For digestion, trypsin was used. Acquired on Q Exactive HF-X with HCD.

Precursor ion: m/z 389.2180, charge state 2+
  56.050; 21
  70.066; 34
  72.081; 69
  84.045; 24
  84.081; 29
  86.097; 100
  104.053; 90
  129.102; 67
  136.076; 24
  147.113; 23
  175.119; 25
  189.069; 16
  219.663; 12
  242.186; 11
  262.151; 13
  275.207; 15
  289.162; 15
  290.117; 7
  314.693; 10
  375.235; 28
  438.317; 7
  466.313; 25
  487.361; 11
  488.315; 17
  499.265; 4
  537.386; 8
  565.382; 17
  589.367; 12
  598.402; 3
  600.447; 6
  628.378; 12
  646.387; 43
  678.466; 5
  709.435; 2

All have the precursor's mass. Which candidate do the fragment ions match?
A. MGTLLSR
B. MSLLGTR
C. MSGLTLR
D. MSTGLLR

Option: A; peptide: MGTLLSR.

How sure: 0.99
Identified fragments: 86.097 immonium L/I; 104.053 immonium M; 175.119 y1+; 189.069 b2+; 262.151 y2+; 290.117 b3+; 314.693 y6-H2O++; 375.235 y3+; 488.315 y4+; 589.367 y5+; 628.378 y6-H2O+; 646.387 y6+